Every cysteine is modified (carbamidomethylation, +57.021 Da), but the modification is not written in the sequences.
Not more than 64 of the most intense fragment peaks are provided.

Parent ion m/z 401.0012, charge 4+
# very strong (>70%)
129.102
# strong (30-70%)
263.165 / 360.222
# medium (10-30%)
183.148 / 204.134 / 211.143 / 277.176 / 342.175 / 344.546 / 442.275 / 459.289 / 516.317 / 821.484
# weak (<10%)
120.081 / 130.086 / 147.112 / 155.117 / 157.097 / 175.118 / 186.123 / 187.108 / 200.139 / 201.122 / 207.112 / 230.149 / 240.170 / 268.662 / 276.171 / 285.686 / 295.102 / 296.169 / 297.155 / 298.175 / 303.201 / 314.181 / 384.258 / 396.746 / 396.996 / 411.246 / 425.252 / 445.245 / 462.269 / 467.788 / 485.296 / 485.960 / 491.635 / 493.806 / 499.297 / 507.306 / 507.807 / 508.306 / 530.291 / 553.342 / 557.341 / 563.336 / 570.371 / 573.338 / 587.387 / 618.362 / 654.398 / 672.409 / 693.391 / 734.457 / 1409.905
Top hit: KKNAKPLSFKVGVGK (confidence 99%)
PTMs: none; Precursor mass error: -4.2 ppm; Intensity explained: 82%; Protein: Peptidyl-prolyl cis-trans isomerase FKBP3 (FKBP3, Q00688); Location: 156-170; Neutral mass: 1599.976 Da; Residues the ladder does not order: none
Annotated peaks:
| m/z | ion |
|---|---|
| 129.10 | b2^2+ |
| 360.22 | y4 |
| 183.15 | int. PL-CO |
| 204.13 | y2 |
| 459.29 | y5 |
| 277.18 | b5-NH3^2+ |
| 442.28 | b4 |
| 821.48 | y8 |
| 516.32 | y10^2+ |
| 211.14 | int. PL |
| 344.55 | y10^3+ |
| 130.09 | y1-NH3 |
| 425.25 | b4-NH3 |
| 186.12 | b3^2+ |
| 396.75 | p-NH3^4+ |
| 120.08 | imm. F |
| 147.11 | y1 |
| 397.00 | p-NH3^4+ isotope |
| 200.14 | int. AK |
| 587.39 | y6 |
| 570.37 | b5 |
| 734.46 | y7 |
| 411.25 | y8^2+ |
| 467.79 | y9^2+ |
| 314.18 | int. KNA |
| 573.34 | int. PLSFK |
| 303.20 | y3 |
| 462.27 | int. SFKV |
| 508.31 | b9^2+ isotope |
| 507.81 | b9^2+ |
| 298.18 | int. PLS |
| 240.17 | b2-NH3 |
| 230.15 | y5^2+ |
| 507.31 | y10-H2O^2+ |
| 276.17 | int. FK |
| 499.30 | b9-NH3^2+ |
| 285.69 | b5^2+ |
| 445.25 | int. PLSF |
| 157.10 | int. VG |
| 553.34 | b5-NH3 |
| 491.64 | y14^3+ |
| 672.41 | int. PLSFKV |
| 201.12 | int. LS |
| 187.11 | y2-NH3 |
| 384.26 | int. KVGV |
| 563.34 | b10-NH3^2+ |

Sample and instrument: Species: Homo sapiens. Cleaved with trypsin. Tandem mass spectra were obtained by HCD.